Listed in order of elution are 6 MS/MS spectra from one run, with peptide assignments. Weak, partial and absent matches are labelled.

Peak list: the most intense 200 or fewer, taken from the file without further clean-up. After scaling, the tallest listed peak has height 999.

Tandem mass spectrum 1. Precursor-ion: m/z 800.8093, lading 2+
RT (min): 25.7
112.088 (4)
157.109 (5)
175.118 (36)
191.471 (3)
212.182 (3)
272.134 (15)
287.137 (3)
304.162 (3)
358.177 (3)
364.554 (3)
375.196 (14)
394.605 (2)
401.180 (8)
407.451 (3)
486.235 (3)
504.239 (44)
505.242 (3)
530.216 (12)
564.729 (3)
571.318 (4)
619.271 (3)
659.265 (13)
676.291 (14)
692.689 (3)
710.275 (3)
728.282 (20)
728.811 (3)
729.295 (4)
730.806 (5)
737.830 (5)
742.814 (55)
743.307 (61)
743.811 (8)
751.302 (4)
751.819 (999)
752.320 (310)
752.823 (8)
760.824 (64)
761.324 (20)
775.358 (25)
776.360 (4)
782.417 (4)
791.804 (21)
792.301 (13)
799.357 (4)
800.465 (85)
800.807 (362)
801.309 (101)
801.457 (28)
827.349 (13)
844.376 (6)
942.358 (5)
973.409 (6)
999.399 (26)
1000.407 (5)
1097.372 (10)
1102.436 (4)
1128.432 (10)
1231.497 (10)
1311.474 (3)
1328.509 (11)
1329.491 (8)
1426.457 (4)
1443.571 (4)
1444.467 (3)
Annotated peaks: 112.088 [R-NH3 immonium] | 157.109 [y1-H2O+] | 175.118 [y1+] | 272.134 [b2+] | 287.137 [y2-NH3+] | 304.162 [y2+] | 358.177 [y3-NH3+] | 375.196 [y3+] | 401.180 [b3+] | 486.235 [y4-H2O+] | 504.239 [y4+] | 505.242 [y4+ isotope] | 530.216 [b4+] | 564.729 [b10-H3PO4++] | 619.271 [y5+] | 659.265 [b5+] | 676.291 [y6+] | 728.282 [b6-H3PO4+] | 751.819 [precursor-H3PO4++] | 752.320 [precursor-H3PO4++ isotope] | 752.823 [precursor-H3PO4++ 2nd isotope] | 775.358 [y7+] | 776.360 [y7+ isotope] | 791.804 [precursor-H2O++] | 792.301 [precursor-H2O++ isotope] | 800.807 [precursor++] | 801.309 [precursor++ isotope] | 827.349 [b7-H3PO4+] | 844.376 [y8-H3PO4+] | 942.358 [y8+] | 973.409 [y9-H3PO4+] | 999.399 [b9-H3PO4+] | 1000.407 [b9-H3PO4+ isotope] | 1097.372 [b9+] | 1128.432 [b10-H3PO4+] | 1231.497 [y11-H3PO4+] | 1311.474 [y11-H2O+] | 1328.509 [b12-H3PO4+] | 1329.491 [y11+]
Potential peptides:
  RDEEES[Phospho]VGDEAER	99%
Mods: phosphorylation on S6 | Explained intensity: 85% | Protein match: Caprin-1 dimerization domain-containing protein (AXG93_3472s1110, A0A176WQA0) | Taxon: Marchantia polymorpha | Neutral mass: 1599.604 Da

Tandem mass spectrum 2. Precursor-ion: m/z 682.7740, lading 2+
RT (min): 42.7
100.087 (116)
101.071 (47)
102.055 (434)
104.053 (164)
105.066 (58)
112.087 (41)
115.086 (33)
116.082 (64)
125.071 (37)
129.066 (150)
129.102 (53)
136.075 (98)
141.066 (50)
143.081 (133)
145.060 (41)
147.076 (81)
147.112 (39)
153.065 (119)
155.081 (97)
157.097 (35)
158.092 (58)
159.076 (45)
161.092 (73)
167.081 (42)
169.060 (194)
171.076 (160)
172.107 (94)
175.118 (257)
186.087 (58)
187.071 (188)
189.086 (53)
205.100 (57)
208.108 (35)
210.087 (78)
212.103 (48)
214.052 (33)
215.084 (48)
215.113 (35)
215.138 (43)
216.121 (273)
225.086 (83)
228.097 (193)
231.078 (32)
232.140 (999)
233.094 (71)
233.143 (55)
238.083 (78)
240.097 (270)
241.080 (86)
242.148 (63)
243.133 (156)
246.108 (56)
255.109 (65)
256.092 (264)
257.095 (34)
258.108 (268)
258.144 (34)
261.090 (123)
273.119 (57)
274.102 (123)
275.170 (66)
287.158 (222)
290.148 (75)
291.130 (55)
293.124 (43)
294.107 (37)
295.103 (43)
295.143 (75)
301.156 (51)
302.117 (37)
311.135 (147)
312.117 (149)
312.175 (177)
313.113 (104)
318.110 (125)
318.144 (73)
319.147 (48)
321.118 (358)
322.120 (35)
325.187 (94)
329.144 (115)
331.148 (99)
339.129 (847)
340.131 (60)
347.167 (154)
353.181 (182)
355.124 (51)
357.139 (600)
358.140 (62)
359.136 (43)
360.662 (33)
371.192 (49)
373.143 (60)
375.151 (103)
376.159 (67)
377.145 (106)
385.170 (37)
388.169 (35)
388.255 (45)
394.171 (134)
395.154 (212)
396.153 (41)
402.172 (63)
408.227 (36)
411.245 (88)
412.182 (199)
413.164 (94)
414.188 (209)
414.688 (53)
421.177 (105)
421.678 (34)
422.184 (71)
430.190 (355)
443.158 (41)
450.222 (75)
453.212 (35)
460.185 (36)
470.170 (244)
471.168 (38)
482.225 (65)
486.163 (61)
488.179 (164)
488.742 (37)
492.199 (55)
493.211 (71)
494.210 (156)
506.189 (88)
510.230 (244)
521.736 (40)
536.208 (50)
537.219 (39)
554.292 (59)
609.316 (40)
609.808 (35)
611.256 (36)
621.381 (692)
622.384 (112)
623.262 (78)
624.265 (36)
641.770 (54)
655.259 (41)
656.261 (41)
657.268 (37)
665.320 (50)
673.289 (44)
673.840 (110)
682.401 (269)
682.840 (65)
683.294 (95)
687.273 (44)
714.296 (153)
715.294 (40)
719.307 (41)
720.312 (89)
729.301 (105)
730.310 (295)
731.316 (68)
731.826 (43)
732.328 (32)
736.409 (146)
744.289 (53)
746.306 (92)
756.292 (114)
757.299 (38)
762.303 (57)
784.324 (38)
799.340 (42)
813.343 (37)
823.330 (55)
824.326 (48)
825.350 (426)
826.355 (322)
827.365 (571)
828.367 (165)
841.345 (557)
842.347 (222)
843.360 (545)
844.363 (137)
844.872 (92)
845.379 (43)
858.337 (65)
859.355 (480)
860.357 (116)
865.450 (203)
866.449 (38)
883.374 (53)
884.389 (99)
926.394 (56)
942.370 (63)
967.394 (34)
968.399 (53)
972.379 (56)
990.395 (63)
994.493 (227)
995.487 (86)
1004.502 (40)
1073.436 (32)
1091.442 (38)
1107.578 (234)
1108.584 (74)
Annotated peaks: 102.055 [a1+] | 104.053 [M immonium] | 112.087 [R-NH3 immonium] | 136.075 [Y immonium] | 158.092 [y1-NH3+] | 159.076 [a2+] | 169.060 [b2-H2O+] | 175.118 [y1+] | 187.071 [b2+] | 215.113 [y2-NH3+] | 232.140 [y2+] | 233.143 [y2+ isotope] | 246.108 [a3+] | 256.092 [b3-H2O+] | 257.095 [b3-H2O+ isotope] | 274.102 [b3+] | 318.110 [int M[Oxidation]P[Oxidation]G] | 347.167 [y3+] | 357.139 [b4-H2O+] | 358.140 [b4-H2O+ isotope] | 375.151 [b4+] | 510.230 [y4+] | 537.219 [y9-H2O++] | 673.289 [y5+] | 730.310 [y6+] | 731.316 [y6+ isotope] | 825.350 [y7-H2O+] | 826.355 [y7-H2O+ isotope] | 843.360 [y7+] | 844.363 [y7+ isotope] | 926.394 [y8-CH4SO+] | 972.379 [y8-H2O+] | 990.395 [y8+] | 1073.436 [y9-H2O+] | 1091.442 [y9+]
Potential peptides:
  EGSTM[Oxidation]P[Oxidation]GYYDGR	75%
Neutral mass: 1363.533 Da

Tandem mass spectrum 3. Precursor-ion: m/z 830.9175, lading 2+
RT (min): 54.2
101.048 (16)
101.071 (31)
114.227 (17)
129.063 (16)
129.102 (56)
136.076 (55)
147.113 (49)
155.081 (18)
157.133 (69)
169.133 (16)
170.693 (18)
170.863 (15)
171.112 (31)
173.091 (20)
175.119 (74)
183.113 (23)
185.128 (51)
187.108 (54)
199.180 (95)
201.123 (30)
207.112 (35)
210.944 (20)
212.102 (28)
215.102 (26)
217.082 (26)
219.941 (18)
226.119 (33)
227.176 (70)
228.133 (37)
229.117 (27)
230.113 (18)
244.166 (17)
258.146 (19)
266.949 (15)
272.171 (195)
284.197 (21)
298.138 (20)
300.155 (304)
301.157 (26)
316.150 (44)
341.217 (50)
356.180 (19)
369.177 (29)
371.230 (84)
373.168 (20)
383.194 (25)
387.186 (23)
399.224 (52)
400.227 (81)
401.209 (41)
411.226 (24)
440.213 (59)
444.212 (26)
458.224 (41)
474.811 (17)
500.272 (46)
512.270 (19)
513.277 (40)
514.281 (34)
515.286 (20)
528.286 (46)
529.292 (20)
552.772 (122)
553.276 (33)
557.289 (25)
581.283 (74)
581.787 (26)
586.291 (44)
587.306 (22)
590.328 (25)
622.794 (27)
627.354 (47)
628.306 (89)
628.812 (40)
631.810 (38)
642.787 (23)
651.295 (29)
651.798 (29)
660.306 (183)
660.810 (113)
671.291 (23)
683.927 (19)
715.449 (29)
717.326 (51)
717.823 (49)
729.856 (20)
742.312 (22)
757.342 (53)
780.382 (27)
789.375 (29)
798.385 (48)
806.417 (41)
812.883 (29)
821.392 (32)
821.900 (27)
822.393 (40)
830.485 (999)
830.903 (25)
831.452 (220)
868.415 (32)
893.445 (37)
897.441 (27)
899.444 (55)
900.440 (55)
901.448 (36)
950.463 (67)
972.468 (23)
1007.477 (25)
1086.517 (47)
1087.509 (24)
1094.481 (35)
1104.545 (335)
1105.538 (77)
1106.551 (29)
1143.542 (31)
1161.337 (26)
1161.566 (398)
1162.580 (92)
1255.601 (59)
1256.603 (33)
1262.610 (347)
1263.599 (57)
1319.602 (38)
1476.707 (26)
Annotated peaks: no ion series assigned
Potential peptides: no reliable match
Neutral mass: 1659.820 Da

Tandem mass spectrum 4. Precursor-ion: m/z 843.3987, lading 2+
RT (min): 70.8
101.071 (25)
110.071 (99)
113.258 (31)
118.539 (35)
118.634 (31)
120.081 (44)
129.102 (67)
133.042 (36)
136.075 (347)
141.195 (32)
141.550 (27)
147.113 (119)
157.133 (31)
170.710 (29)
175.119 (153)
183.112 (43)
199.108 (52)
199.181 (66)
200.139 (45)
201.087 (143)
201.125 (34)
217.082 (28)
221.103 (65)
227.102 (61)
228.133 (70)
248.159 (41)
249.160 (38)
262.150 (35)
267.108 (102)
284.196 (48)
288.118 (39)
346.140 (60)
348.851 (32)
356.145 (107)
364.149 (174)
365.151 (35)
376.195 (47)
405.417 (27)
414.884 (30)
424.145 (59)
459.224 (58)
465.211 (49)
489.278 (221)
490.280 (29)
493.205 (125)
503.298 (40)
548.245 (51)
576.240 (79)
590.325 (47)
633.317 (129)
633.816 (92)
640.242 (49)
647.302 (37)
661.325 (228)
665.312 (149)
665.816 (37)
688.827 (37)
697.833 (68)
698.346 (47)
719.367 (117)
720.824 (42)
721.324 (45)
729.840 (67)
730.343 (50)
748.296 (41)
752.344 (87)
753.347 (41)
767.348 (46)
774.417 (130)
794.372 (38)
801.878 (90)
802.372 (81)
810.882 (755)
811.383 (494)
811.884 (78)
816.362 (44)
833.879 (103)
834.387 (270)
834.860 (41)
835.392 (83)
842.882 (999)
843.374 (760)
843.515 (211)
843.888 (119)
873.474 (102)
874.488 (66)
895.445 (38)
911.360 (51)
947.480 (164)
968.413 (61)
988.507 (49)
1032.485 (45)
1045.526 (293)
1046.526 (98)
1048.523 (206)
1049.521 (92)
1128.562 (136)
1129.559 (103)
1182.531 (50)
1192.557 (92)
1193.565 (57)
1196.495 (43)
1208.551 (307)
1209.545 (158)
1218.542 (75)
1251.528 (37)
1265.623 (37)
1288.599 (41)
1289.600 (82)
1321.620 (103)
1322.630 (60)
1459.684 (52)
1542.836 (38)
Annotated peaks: 133.042 [C(cam) immonium] | 136.075 [Y immonium] | 175.119 [y1+] | 201.087 [b2+] | 346.140 [b3-H2O+] | 364.149 [b3+] | 365.151 [b3+ isotope] | 459.224 [b4-H2O+] | 503.298 [y5+] | 590.325 [y6+] | 661.325 [y12++] | 719.367 [y7+] | 833.879 [precursor-H2O++] | 834.387 [y8+] | 835.392 [y8+ isotope] | 947.480 [y9+] | 1048.523 [y10+] | 1049.521 [y10+ isotope] | 1208.551 [y11+] | 1209.545 [y11+ isotope] | 1321.620 [y12+] | 1322.630 [y12+ isotope]
Potential peptides:
  EAYLC[Carbamidomethyl]TLDESGATVR with an M+1 precursor	99%
Mods: carbamidomethylation on C5 | Explained intensity: 25% | Neutral mass: 1684.783 Da (M+1 peak)

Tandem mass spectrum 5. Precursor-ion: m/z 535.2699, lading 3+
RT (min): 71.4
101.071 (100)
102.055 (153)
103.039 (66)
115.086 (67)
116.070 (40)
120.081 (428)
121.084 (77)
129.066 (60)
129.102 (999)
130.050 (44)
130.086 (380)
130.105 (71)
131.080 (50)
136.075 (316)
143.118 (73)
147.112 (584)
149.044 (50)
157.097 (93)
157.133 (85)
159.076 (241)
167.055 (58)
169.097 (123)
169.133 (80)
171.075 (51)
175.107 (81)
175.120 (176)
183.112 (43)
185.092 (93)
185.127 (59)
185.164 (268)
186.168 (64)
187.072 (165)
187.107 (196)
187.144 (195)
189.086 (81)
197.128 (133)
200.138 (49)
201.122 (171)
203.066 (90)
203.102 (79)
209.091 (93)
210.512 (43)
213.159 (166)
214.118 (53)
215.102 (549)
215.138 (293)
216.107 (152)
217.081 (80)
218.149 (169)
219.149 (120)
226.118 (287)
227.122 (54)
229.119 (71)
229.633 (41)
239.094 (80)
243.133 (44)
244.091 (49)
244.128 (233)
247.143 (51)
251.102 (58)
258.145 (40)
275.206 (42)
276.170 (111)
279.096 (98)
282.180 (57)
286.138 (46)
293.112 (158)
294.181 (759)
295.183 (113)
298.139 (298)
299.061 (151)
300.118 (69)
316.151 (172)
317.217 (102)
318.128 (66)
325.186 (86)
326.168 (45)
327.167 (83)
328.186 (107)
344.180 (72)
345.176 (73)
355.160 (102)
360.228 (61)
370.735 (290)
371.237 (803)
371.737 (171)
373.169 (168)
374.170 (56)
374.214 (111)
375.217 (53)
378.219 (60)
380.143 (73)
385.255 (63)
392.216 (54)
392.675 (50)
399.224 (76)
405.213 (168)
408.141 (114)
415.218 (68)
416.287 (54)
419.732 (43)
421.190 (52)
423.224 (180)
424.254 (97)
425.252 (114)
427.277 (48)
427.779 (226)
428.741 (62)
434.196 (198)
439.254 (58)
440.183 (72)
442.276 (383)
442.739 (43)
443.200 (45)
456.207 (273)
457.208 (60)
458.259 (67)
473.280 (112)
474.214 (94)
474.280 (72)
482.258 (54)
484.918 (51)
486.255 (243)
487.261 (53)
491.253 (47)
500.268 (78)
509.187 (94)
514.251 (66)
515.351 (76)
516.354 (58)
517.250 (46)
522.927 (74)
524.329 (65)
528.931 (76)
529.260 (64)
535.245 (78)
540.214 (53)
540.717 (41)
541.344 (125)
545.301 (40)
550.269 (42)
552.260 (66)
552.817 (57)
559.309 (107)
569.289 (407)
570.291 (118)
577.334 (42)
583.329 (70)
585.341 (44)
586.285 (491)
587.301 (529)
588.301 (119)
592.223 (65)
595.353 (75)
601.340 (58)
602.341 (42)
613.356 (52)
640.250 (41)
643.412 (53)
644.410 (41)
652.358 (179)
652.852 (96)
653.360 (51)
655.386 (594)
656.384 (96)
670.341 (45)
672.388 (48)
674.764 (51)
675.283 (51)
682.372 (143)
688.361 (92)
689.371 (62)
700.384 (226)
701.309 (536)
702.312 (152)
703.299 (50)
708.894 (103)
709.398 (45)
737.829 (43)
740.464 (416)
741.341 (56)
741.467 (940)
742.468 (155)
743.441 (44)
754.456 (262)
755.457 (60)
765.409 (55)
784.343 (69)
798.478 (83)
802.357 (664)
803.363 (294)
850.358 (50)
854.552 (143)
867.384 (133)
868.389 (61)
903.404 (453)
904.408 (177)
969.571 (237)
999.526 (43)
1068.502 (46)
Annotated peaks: 102.055 [E immonium] | 120.081 [F immonium] | 121.084 [F immonium isotope] | 129.102 [y1-H2O+] | 130.086 [y1-NH3+] | 130.105 [y1-H2O+ isotope] | 136.075 [Y immonium] | 147.112 [y1+] | 226.118 [b2-H2O+] | 227.122 [b2-H2O+ isotope] | 244.128 [b2+] | 276.170 [y2-H2O+] | 294.181 [y2+] | 295.183 [y2+ isotope] | 300.118 [int TTD-H2O] | 318.128 [int TTD] | 326.168 [int EIT-H2O] | 344.180 [int EIT] | 345.176 [a3+] | 355.160 [b3-H2O+] | 373.169 [b3+] | 374.170 [b3+ isotope] | 380.143 [int TDY] | 392.216 [b7-H2O++] | 392.675 [y6-H2O++] | 405.213 [y3-H2O+] | 408.141 [int DYE] | 423.224 [y3+] | 442.739 [b8-H2O++] | 443.200 [y7-H2O++] | 458.259 [a4+] | 486.255 [b4+] | 487.261 [b4+ isotope] | 509.187 [int TDYE] | 528.931 [precursor-H2O+++] | 550.269 [y9-H2O++] | 559.309 [a5+] | 569.289 [b5-H2O+] | 570.291 [b5-H2O+ isotope] | 586.285 [y4+] | 587.301 [b5+] | 588.301 [b5+ isotope] | 672.388 [a6+] | 682.372 [b6-H2O+] | 700.384 [b6+] | 701.309 [y5+] | 702.312 [y5+ isotope] | 784.343 [y6-H2O+] | 802.357 [y6+] | 803.363 [y6+ isotope] | 903.404 [y7+] | 904.408 [y7+ isotope]
Potential peptides:
  DKEITLTTDYEFK with an M+1 precursor	99%
Mods: none | Explained intensity: 40% | Protein match: Pyruvate kinase (AXG93_4080s1050, A0A176VWU9) | Taxon: Marchantia polymorpha | Neutral mass: 1602.788 Da (M+1 peak)

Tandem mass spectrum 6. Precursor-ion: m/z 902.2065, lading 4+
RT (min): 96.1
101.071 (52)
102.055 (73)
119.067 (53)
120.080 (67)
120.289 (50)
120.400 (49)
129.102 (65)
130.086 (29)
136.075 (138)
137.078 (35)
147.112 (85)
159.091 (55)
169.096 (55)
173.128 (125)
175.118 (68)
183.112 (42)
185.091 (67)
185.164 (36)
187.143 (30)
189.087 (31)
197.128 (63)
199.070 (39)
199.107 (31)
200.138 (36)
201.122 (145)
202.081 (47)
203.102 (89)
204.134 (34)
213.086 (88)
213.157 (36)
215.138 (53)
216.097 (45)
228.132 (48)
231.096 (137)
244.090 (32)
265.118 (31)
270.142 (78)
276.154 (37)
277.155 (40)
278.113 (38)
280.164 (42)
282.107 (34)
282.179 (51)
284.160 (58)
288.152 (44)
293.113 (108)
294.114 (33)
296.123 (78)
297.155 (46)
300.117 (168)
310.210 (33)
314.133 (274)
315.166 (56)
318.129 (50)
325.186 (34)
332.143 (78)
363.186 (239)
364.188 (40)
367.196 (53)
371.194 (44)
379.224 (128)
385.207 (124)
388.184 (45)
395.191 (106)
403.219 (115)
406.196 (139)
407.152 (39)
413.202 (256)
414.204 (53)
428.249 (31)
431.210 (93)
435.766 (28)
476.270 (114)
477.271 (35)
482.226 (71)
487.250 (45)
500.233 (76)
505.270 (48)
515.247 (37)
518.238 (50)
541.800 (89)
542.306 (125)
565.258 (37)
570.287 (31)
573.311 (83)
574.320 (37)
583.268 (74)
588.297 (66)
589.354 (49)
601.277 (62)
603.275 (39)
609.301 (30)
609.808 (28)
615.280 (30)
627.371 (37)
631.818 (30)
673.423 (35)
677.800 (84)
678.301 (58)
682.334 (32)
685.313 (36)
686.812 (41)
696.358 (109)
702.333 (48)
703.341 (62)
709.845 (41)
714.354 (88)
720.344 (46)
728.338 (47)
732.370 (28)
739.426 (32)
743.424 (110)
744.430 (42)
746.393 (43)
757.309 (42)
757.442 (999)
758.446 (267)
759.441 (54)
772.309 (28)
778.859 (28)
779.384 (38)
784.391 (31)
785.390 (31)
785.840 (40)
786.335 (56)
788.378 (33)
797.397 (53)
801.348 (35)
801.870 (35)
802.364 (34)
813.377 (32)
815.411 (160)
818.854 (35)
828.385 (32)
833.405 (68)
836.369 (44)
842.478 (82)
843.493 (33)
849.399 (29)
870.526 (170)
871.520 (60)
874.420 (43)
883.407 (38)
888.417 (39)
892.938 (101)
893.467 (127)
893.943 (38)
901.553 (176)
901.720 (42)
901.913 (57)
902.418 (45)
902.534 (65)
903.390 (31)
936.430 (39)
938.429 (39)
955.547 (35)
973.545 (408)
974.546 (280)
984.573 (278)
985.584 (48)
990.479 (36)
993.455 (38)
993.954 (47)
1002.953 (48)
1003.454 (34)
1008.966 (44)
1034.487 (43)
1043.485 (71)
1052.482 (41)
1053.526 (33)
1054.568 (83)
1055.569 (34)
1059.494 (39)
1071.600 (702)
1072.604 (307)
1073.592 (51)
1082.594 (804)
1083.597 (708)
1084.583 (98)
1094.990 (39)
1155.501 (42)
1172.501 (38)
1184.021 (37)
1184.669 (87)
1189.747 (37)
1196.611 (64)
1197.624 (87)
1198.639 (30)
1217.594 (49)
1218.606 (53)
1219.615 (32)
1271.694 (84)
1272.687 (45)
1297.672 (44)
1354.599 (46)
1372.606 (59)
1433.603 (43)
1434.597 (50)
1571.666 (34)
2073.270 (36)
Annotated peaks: 102.055 [a1+] | 129.102 [y1-H2O+] | 130.086 [y1-NH3+] | 147.112 [y1+] | 169.096 [int PA] | 173.128 [int TV-CO] | 183.112 [int TV-H2O] | 187.143 [int TL-CO] | 189.087 [int ST] | 197.128 [int TL-H2O] | 199.107 [int TP] | 200.138 [int KA] | 201.122 [int TV] | 202.081 [int SN] | 203.102 [a2+] | 213.086 [b2-H2O+] | 215.138 [int TL] | 216.097 [int NE-CO] | 228.132 [int NL] | 231.096 [b2+] | 244.090 [int NE] | 270.142 [int TVS-H2O] | 276.154 [y2+] | 282.179 [int LPA] | 288.152 [int TVS] | 300.117 [int TES-H2O] | 314.133 [b3-H2O+] | 315.166 [int DKA] | 318.129 [int TES] | 325.186 [int NLP] | 332.143 [b3+] | 363.186 [y3+] | 364.188 [y3+ isotope] | 379.224 [y7++] | 403.219 [a4+] | 413.202 [b4-H2O+] | 414.204 [b4-H2O+ isotope] | 428.249 [int DKAL] | 431.210 [b4+] | 435.766 [y8++] | 476.270 [y4+] | 477.271 [y4+ isotope] | 500.233 [b5-H2O+] | 518.238 [b5+] | 589.354 [y5+] | 601.277 [b6-H2O+] | 732.370 [b7+] | 739.426 [y7-H2O+] | 757.442 [y7+] | 758.446 [y7+ isotope] | 801.870 [b15++] | 815.411 [b8-H2O+] | 870.526 [y8+] | 984.573 [y9+] | 985.584 [y9+ isotope] | 1002.953 [b19++] | 1003.454 [b19++ isotope] | 1043.485 [b20-H2O++] | 1054.568 [y10-NH3+] | 1055.569 [y10-NH3+ isotope] | 1071.600 [y10+] | 1072.604 [y10+ isotope]
Potential peptides:
  ETTVSTLTPNEDDKALSDSVTESISNLPALLSEK with an M+1 precursor	90%
Mods: none | Explained intensity: 43% | Neutral mass: 3604.797 Da (M+1 peak)

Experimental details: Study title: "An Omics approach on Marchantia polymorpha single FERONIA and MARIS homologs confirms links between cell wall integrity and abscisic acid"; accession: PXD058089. The sample was prepared from Marchantia polymorpha. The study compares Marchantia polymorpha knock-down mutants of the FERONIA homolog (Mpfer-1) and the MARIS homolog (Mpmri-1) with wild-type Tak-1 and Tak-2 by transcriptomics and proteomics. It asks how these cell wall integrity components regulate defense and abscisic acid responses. Sample conditions: run type: fraction series; material: thallus with rhizoids; pooled conditions: Tak-1, Tak-2, Mpfer-1, Mpmri-1; extract: strong cation exchange fractionation; fraction: SCX fraction 5. The protease used was trypsin. The fragmentation method was HCD, and the measurements were made on Q Exactive Plus.